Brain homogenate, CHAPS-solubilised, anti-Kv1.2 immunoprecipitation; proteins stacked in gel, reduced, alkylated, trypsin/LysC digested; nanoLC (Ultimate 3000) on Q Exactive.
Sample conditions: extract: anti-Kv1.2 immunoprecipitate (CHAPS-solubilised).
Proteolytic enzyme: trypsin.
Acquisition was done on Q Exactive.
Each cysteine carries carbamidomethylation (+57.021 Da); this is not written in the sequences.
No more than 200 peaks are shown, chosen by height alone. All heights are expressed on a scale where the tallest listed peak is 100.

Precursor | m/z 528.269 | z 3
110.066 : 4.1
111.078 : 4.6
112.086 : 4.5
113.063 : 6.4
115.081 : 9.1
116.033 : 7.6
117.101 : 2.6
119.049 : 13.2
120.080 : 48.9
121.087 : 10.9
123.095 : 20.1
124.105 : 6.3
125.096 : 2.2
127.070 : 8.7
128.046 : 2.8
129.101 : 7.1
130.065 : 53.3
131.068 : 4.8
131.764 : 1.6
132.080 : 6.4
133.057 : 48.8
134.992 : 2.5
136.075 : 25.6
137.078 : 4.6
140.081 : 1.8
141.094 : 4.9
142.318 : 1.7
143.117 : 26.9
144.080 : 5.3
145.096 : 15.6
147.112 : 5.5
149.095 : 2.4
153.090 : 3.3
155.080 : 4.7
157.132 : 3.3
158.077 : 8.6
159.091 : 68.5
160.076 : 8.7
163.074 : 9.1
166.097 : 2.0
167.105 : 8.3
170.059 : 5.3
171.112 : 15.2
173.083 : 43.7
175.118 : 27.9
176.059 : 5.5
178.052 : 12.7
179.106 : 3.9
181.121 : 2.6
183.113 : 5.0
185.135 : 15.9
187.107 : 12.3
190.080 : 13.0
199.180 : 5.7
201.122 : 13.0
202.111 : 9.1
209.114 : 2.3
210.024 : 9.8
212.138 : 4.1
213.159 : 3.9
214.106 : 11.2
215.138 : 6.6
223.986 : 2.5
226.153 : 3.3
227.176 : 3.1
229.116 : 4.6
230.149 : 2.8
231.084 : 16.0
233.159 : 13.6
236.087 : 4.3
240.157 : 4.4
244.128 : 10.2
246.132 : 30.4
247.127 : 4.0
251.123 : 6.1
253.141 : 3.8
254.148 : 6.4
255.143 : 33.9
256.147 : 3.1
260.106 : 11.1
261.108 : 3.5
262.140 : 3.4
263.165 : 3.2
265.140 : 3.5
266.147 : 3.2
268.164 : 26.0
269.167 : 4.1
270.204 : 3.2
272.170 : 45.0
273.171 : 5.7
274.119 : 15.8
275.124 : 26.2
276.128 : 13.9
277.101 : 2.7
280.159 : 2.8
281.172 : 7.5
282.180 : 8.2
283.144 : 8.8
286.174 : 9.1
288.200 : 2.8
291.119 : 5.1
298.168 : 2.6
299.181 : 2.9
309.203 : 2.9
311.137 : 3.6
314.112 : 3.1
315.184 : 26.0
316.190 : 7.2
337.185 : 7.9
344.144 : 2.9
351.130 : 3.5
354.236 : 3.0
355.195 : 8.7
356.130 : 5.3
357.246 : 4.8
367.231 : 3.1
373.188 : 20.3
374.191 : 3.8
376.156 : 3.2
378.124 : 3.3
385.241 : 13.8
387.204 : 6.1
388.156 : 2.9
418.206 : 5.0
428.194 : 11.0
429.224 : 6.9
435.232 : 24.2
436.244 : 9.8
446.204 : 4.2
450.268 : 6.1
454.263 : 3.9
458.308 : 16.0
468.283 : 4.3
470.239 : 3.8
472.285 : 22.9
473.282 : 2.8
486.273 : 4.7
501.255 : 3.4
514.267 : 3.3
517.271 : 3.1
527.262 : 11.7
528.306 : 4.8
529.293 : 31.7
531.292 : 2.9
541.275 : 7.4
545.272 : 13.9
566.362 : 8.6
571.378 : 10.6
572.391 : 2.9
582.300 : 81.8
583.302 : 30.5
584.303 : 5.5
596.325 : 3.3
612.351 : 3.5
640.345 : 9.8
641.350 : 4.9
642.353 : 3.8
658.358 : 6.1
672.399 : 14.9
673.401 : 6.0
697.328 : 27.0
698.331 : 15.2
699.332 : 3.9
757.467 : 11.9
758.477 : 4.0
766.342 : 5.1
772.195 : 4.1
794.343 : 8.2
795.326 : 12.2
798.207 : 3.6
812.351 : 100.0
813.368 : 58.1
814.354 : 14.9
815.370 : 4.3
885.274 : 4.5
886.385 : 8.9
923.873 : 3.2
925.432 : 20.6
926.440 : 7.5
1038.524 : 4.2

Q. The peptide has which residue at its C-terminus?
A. Arginine, symbol R.

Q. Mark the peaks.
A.
imm. R-NH3	112.086
imm. F	120.080
imm. Y	136.075
imm. Y iso1	137.078
a2	145.096
b2-H2O	155.080
y1	175.118
y2-NH3	255.143
y2-NH3 iso1	256.147
b3-H2O	268.164
b3-H2O iso1	269.167
y2	272.170
y2 iso1	273.171
b3	286.174
IS(+27.99)D internal	344.144
a4	357.246
b4-H2O	367.231
LVC internal	373.188
LVC internal iso1	374.191
S(+27.99)DF internal	378.124
b4	385.241
CLI internal	387.204
y3-NH3	418.206
y3	435.232
LVCL internal	486.273
b5	545.272
y4	582.300
y4 iso1	583.302
y4 iso2	584.303
b6-H2O	640.345
b6-H2O iso1	641.350
b6-H2O iso2	642.353
b6	658.358
y5	697.328
y5 iso1	698.331
y5 iso2	699.332
y6-H2O	794.343
y6-NH3	795.326
y6	812.351
y7	925.432
y7 iso1	926.440
y8	1038.524

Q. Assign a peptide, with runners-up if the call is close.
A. {"ATLVCLIS(+27.99)DFYPR": "very likely, 90%"}

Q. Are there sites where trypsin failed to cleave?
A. No.

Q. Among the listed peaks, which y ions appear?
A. y1, y2, y3, y4, y5, y6, y7 and y8.

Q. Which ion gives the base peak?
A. m/z 812.351 = y6; the last 6 residues (SDFYPR), charge 1+.